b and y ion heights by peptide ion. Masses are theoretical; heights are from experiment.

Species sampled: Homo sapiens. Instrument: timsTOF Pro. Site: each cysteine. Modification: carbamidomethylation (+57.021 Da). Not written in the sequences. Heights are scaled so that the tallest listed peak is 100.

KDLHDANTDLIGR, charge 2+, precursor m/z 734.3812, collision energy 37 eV
244.129 45 b2
357.213 8 b3
458.309 100 y4
494.272 45 b4
573.336 21 y5
609.299 26 b5
674.383 44 y6
680.336 14 b6
788.426 17 y7
859.463 28 y8
974.490 25 y9
1010.454 6 b9
1111.549 31 y10
1123.538 14 b10

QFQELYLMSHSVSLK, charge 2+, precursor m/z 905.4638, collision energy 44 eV
276.134 62 b2
347.229 100 y3
404.193 50 b3
533.235 88 b4
533.329 45 y5
646.320 54 b5
670.388 58 y6
757.420 56 y7
809.383 51 b6
888.461 56 y8
1001.545 92 y9
1164.608 14 y10
1277.598 75 b10

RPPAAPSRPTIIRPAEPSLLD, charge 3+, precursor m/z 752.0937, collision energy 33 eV
417.241 100 b8^2
493.288 43 b5
544.298 16 y5
572.833 50 b11^2
662.877 21 y12^2
755.952 68 b14^2
841.430 15 y8
881.497 21 y16^2
904.518 19 b17^2
930.527 37 b9
997.531 7 y9
1049.586 48 y20^2
1421.800 37 y13

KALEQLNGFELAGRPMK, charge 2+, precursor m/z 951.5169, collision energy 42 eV
588.329 38 y5
659.366 41 y6
683.409 52 b6
901.492 43 y8
1105.582 43 y10
1130.584 79 b10
1219.625 68 y11
1314.705 39 b12
1332.709 100 y12

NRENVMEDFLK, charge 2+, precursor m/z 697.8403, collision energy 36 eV
260.197 82 y2
400.194 49 b3
407.265 100 y3
514.237 20 b4
522.292 41 y4
613.305 67 b5
651.335 45 y5
744.346 19 b6
782.375 18 y6
873.388 31 b7
988.415 88 b8
1135.484 19 b9
1248.568 22 b10

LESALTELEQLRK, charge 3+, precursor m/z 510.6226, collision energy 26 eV
243.134 40 b2
303.214 29 y2
330.166 5 b3
393.745 29 y6^2
401.203 13 b4
416.298 16 y3
458.267 19 y7^2
508.790 44 y8^2
544.357 44 y4
565.332 49 y9^2
600.851 42 y10^2
615.335 21 b6
644.367 100 y11^2
673.399 83 y5
708.888 28 y12^2
786.483 47 y6
915.526 30 y7
1016.573 28 y8
1129.658 12 y9

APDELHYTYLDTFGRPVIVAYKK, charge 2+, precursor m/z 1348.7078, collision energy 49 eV
438.271 75 y3
509.308 82 y4
608.377 82 y5
826.373 100 b7
1318.595 93 b11

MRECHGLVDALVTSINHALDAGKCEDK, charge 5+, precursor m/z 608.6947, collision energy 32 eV
262.140 22 y2
288.149 12 b2
340.158 27 y5^2
357.644 24 b5^2
368.668 24 y6^2
386.155 79 b6^2
391.182 10 y3
404.187 34 y7^2
417.191 5 b3
442.697 62 b7^2
492.231 20 b8^2
549.745 100 b9^2
551.213 23 y4
553.761 27 y10^2
577.222 17 b4
585.263 100 b10^2
622.290 15 y11^2
641.805 43 b11^2
679.308 12 y5
679.312 23 y12^2
691.339 13 b12^2
714.281 10 b5
735.854 13 y13^2
736.329 22 y6
741.863 13 b13^2
771.302 3 b6
779.370 10 y14^2
807.367 20 y7
829.894 18 y15^2
879.428 11 y16^2
884.387 13 b7
898.943 6 b16^2
922.393 23 y8
935.970 2 y17^2
971.489 8 y18^2
983.455 7 b8
1035.478 15 y9
1098.482 6 b9
1106.515 12 y10
1169.519 15 b10
1282.603 5 b11
1470.701 9 y13